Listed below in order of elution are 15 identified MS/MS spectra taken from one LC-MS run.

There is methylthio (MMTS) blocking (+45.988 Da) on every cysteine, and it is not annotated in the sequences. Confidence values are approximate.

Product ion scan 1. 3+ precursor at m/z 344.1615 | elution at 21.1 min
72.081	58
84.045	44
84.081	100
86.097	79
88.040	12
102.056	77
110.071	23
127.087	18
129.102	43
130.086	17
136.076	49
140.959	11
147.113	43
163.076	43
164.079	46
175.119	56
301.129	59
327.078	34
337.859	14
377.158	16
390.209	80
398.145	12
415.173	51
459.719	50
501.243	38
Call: YHNPETNR 90%
Explained intensity: 46% | Source protein: Glycerol-3-phosphate O-acyltransferase 1 (SCT1, P32784) | Precursor neutral mass: 1029.463 Da | Residues the ladder does not order: Y1-H2, P4-E5, T6-N7
Explained peaks: 390.21 = y3, 102.06 = imm. E, 301.13 = b2, 175.12 = y1, 415.17 = b3, 136.08 = imm. Y, 84.05 = imm. E-H2O, 501.24 = y4-H2O, 110.07 = imm. H, 398.15 = b3-NH3

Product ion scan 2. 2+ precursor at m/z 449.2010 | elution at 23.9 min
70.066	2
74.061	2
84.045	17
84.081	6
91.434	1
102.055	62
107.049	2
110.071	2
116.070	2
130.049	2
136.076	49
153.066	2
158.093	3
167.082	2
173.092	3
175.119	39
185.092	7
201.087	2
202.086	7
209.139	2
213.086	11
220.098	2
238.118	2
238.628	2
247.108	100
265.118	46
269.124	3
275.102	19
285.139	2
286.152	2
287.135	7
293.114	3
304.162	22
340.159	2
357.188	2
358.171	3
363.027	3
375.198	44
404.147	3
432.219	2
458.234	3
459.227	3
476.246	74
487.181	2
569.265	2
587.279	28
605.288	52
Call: EYETAER 99%
Explained intensity: 74% | Precursor neutral mass: 896.387 Da | Residues the ladder does not order: E1-Y2
Explained peaks: 476.25 = y4, 102.06 = a1, 605.29 = y5, 136.08 = imm. Y, 265.12 = a2, 375.20 = y3, 175.12 = y1, 587.28 = y5-H2O, 304.16 = y2, 275.10 = b2-H2O, 84.05 = imm. E-H2O, 287.14 = y2-NH3, 458.23 = y4-H2O, 358.17 = y3-NH3, 404.15 = b3-H2O, 158.09 = y1-NH3, 173.09 = internal-TA, 293.11 = b2, 201.09 = internal-AE, 238.63 = y4++, 286.15 = y2-H2O, 357.19 = y3-H2O, 74.06 = imm. T

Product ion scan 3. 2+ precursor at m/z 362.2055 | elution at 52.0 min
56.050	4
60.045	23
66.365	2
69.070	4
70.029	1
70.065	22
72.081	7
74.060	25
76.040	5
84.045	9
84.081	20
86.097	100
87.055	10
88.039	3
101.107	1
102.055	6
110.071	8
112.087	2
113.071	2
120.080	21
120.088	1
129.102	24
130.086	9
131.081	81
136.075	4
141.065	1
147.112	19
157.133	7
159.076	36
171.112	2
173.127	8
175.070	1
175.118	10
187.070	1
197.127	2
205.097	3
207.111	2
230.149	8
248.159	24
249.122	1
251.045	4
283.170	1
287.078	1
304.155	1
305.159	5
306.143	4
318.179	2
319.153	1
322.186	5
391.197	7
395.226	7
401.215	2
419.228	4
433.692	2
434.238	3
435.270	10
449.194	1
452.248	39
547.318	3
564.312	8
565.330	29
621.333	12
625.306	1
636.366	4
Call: SAIGFTK 99%
Explained intensity: 73% | Source protein: Ribosomal RNA-processing protein 12 (RRP12, Q12754) | Precursor neutral mass: 722.396 Da | Residues the ladder does not order: none
Explained peaks: 86.10 = imm. L/I, 131.08 = a2, 452.25 = y4, 159.08 = b2, 565.33 = y5, 74.06 = imm. T, 248.16 = y2, 129.10 = y1-H2O, 60.05 = a1, 120.08 = imm. F, 84.08 = imm. K-NH3, 147.11 = y1, 130.09 = y1-NH3, 230.15 = y2-H2O, 395.23 = y3, 636.37 = y6, 306.14 = internal-GFT, 419.23 = internal-IGFT, 434.24 = y4-H2O, 547.32 = y5-H2O, 205.10 = internal-GF, 318.18 = internal-IGF, 171.11 = internal-IG, 249.12 = internal-FT, 141.07 = b2-H2O, 101.11 = imm. K, 283.17 = y5++

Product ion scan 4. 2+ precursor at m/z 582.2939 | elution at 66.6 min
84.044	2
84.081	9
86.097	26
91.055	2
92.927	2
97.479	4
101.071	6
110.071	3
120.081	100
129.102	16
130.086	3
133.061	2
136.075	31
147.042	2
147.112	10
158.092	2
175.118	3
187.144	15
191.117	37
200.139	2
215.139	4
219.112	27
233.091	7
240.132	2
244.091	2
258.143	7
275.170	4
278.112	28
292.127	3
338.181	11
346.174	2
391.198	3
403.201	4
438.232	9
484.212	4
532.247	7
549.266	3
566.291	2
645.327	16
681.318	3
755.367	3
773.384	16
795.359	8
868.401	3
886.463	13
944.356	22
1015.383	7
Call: YNIQLENNR 99%
Explained intensity: 32% | Source protein: Glucan endo-1,3-beta-D-glucosidase 2 (ACF2, Q12168) | Precursor neutral mass: 1162.573 Da | Residues the ladder does not order: Y1-N2
Explained peaks: 136.08 = imm. Y, 278.11 = b2, 86.10 = imm. L/I, 645.33 = y5, 773.38 = y6, 886.46 = y7, 532.25 = y4, 101.07 = imm. Q, 403.20 = y3, 391.20 = b3, 175.12 = y1, 755.37 = y6-H2O, 158.09 = y1-NH3, 84.04 = imm. E-H2O
Probable second peptide in the scan: FACNDQYQK (2+), giving 147.11 = y1, 219.11 = b2, 275.17 = y2, 438.23 = y3, 566.29 = y4, 681.32 = y5, 795.36 = y6, 944.36 = y7

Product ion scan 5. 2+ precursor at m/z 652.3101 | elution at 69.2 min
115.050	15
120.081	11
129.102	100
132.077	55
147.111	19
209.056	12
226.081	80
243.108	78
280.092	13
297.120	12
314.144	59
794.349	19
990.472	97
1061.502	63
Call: NQAPVQQECLK 90%
Explained intensity: 83% | Source protein: Alcohol O-acetyltransferase 1 (ATF1, P40353) | Precursor neutral mass: 1302.606 Da | Residues the ladder does not order: N1-Q2, P4-V5, Q6-L10
Explained peaks: 129.10 = y1-H2O, 990.47 = y8, 226.08 = b2-NH3, 243.11 = b2, 1061.50 = y9, 314.14 = b3, 147.11 = y1, 794.35 = y6, 297.12 = b3-NH3

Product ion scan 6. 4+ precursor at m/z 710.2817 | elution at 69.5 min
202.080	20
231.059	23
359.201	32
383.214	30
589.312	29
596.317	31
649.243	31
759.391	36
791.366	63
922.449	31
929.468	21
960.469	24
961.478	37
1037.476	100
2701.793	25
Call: M(+15.99)KDEEYDDDDDNSNVDYYNVAHR 90%
Explained intensity: 57% | Source protein: Transcription regulatory protein SNF2 (SNF2, P22082) | Precursor neutral mass: 2837.098 Da | Residues the ladder does not order: M1-E5, Y6-V15, N19-V20, A21-R23
Explained peaks: 1037.48 = y8, 759.39 = y6, 596.32 = y5, 922.45 = y7, 649.24 = b5, 383.21 = y3, 231.06 = internal-DD, 202.08 = internal-NS

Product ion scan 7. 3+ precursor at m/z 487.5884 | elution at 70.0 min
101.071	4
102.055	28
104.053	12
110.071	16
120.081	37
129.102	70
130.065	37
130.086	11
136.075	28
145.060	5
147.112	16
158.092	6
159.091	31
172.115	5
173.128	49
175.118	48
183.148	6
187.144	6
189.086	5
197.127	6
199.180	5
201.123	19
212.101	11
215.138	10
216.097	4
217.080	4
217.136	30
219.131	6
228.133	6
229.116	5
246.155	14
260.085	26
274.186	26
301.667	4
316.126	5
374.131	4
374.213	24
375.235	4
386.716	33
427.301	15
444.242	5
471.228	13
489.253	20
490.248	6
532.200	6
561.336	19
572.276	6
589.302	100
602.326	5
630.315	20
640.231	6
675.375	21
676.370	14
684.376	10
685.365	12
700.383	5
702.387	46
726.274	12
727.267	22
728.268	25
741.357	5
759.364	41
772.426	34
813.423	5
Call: KVSEWELTNQAR 99%
Explained intensity: 38% | Source protein: Intermembrane lipid transfer protein VPS13 (VPS13, Q07878) | Precursor neutral mass: 1459.743 Da | Residues the ladder does not order: K1-E4, T8-N9
Explained peaks: 589.30 = y5, 175.12 = y1, 702.39 = y6, 759.36 = b6, 159.09 = imm. W, 102.06 = imm. E, 374.21 = y3, 630.32 = b5, 246.16 = y2, 471.23 = y4-NH3, 685.37 = y6-NH3, 684.38 = y6-H2O, 158.09 = y1-NH3, 572.28 = y5-NH3, 532.20 = internal-SEWE, 602.33 = a5, 813.42 = y7-H2O, 444.24 = b4, 741.36 = b6-H2O, 101.07 = imm. Q

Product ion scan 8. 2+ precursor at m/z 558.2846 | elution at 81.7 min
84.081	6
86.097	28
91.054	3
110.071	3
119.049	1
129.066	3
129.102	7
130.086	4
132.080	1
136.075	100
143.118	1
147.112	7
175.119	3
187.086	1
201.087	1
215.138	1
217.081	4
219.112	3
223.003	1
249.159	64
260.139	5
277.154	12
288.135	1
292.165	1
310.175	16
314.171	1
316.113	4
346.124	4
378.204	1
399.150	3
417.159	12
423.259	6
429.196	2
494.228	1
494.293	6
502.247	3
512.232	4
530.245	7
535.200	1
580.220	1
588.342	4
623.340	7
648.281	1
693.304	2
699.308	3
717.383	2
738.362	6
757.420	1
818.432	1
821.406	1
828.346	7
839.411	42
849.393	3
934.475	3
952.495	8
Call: YLTDEALYK 99%
Explained intensity: 83% | Source protein: PH domain-containing protein YHR131C (YHR131C, P38835) | Precursor neutral mass: 1114.555 Da | Residues the ladder does not order: none
Explained peaks: 136.08 = imm. Y, 249.16 = a2, 839.41 = y7, 86.10 = imm. L/I, 310.18 = y2, 277.15 = b2, 417.16 = internal-TDEA, 952.50 = y8, 623.34 = y5, 129.10 = y1-H2O, 147.11 = y1, 738.36 = y6, 423.26 = y3, 494.29 = y4, 84.08 = imm. K-NH3, 316.11 = internal-DEA, 130.09 = y1-NH3, 217.08 = internal-TD, 346.12 = internal-TDE, 429.20 = internal-DEAL, 693.30 = b6, 821.41 = y7-H2O, 215.14 = internal-LT, 201.09 = internal-EA, 292.17 = y2-H2O, 314.17 = internal-EAL, 378.20 = b3

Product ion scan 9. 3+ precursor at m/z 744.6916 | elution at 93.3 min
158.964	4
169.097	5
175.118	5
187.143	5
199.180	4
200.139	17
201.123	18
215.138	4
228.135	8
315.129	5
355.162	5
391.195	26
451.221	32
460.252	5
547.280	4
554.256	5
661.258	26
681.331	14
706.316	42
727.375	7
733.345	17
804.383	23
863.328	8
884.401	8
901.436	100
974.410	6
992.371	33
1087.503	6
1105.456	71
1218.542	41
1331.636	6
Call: MSYNTHEEIIIPAADQASNK 90%
Explained intensity: 65% | Source protein: RQC trigger complex helicase SLH1 (SLH1, P53327) | Precursor neutral mass: 2231.053 Da | Residues the ladder does not order: M1-E7, A14-D15, Q16-K20
Explained peaks: 901.44 = y9, 1105.46 = b9, 1218.54 = b10, 992.37 = b8, 451.22 = y9++, 804.38 = y8, 733.35 = y7, 863.33 = b7, 884.40 = y9-NH3, 1331.64 = b11, 554.26 = internal-PAADQA, 315.13 = internal-ADQ, 169.10 = internal-PA, 355.16 = internal-PAAD, 547.28 = y5

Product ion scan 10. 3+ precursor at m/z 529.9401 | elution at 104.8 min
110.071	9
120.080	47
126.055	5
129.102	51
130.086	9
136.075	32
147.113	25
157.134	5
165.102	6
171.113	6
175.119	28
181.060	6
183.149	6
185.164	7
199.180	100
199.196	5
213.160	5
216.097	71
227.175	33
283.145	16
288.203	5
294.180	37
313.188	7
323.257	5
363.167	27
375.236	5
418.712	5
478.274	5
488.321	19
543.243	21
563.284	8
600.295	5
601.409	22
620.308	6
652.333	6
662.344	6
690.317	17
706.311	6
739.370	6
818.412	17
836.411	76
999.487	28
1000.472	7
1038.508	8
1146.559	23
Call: LLSQFYPSKDDFK 99%
Explained intensity: 73% | Source protein: Initiation-specific alpha-1,6-mannosyltransferase (OCH1, P31755) | Precursor neutral mass: 1586.798 Da | Residues the ladder does not order: S3-Q4, K9-D11
Explained peaks: 199.18 = a2, 836.41 = y7, 216.10 = internal-SQ, 129.10 = y1-H2O, 120.08 = imm. F, 294.18 = y2, 227.18 = b2, 136.08 = imm. Y, 999.49 = y8, 363.17 = internal-SQF, 147.11 = y1, 1146.56 = y9, 543.24 = internal-PSKDD, 818.41 = y7-H2O, 130.09 = y1-NH3, 313.19 = internal-PSK, 652.33 = y5, 739.37 = y6, 418.71 = y7++

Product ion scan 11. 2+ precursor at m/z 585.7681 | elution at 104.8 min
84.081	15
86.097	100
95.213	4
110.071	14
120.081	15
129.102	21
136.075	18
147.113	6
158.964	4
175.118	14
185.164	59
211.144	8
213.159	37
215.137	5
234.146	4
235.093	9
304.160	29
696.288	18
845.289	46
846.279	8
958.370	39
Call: LVICGGYDER 99%
Explained intensity: 76% | Source protein: Alpha-1,3/1,6-mannosyltransferase ALG2 (ALG2, P43636) | Precursor neutral mass: 1169.522 Da | Residues the ladder does not order: L1-V2, G5-D8
Explained peaks: 86.10 = imm. L/I, 185.16 = a2, 845.29 = y7, 958.37 = y8, 213.16 = b2, 304.16 = y2, 696.29 = y6, 136.08 = imm. Y, 175.12 = y1

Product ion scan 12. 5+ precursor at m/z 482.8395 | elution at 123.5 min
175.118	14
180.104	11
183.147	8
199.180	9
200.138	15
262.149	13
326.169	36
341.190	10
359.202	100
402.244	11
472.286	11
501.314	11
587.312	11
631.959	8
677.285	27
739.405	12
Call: DAHQFLHDHDHIFPLDLPSR 90%
Explained intensity: 76% | Source protein: D-2-hydroxyglutarate--pyruvate transhydrogenase DLD3 (DLD3, P39976) | Precursor neutral mass: 2409.161 Da | Residues the ladder does not order: D1-H11, I12-L15
Explained peaks: 359.20 = y3, 326.17 = internal-PLD, 677.29 = b11++, 175.12 = y1, 262.15 = y2, 472.29 = y4, 180.10 = y3++, 587.31 = y5, 341.19 = y3-H2O

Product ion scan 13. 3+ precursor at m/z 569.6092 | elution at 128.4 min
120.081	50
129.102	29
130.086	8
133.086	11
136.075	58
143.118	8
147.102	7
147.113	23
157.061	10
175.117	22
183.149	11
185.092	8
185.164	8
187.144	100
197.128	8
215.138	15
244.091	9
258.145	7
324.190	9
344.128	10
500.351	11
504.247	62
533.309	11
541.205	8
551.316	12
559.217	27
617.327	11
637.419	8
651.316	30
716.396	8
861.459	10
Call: PMDQSISSPLFPMEK 90%
Explained intensity: 43% | Source protein: Arrestin-related trafficking adapter 3 (ALY2, P47029) | Precursor neutral mass: 1705.806 Da | Residues the ladder does not order: P1-D3, Q4-S5, I6-S8, P9-L10, P12-E14
Explained peaks: 504.25 = y4, 120.08 = imm. F, 651.32 = y5, 129.10 = y1-H2O, 559.22 = b5, 147.11 = y1, 861.46 = y7, 344.13 = b3, 541.21 = b5-H2O, 130.09 = y1-NH3, 258.15 = y2-H2O

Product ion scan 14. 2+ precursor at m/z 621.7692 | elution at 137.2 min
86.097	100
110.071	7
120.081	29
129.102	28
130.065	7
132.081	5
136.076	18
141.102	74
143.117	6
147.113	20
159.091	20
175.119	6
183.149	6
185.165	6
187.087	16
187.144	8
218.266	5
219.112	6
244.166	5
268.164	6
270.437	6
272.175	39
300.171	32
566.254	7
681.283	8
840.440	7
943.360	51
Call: LWCLDSMSNK 90%
Explained intensity: 58% | Source protein: Calcium-transporting ATPase 1 (PMR1, P13586) | Precursor neutral mass: 1241.524 Da | Residues the ladder does not order: L1-W2, C3-L4, S6-N9
Explained peaks: 86.10 = imm. L/I, 943.36 = y8, 272.18 = a2, 300.17 = b2, 129.10 = y1-H2O, 159.09 = imm. W, 147.11 = y1, 681.28 = y6, 566.25 = y5

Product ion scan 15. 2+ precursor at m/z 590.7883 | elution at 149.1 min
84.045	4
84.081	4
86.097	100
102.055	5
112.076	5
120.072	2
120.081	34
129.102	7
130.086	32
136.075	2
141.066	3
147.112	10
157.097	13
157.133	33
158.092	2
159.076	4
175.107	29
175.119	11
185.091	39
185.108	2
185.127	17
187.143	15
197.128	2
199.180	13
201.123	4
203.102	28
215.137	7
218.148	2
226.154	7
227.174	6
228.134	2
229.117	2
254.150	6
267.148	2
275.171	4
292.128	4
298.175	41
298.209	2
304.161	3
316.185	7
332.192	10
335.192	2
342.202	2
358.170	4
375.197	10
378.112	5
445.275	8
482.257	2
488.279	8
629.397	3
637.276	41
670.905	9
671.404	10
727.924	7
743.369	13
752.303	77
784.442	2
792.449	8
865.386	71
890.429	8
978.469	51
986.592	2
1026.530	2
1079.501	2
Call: TTLLDCLAER 99%
Explained intensity: 73% | Precursor neutral mass: 1179.562 Da | Residues the ladder does not order: none
Explained peaks: 86.10 = imm. L/I, 752.30 = y6, 865.39 = y7, 978.47 = y8, 298.18 = b3-H2O, 637.28 = y5, 185.09 = b2-H2O, 157.13 = internal-LA-CO, 175.11 = a2, 203.10 = b2, 185.13 = internal-LA, 187.14 = internal-TL-CO, 199.18 = internal-LL-CO, 175.12 = y1, 375.20 = y3, 488.28 = y4, 215.14 = internal-TL, 316.19 = b3, 227.17 = internal-LL, 378.11 = internal-LDC, 102.06 = imm. E, 201.12 = internal-LD-CO, 84.05 = imm. E-H2O, 358.17 = y3-NH3, 304.16 = y2, 229.12 = internal-LD, 342.20 = internal-LLD, 158.09 = y1-NH3, 197.13 = internal-TL-H2O

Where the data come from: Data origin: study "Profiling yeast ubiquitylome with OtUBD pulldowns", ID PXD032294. The specimen is from Saccharomyces cerevisiae. Cleavage enzyme: trypsin. The instrument was Q Exactive.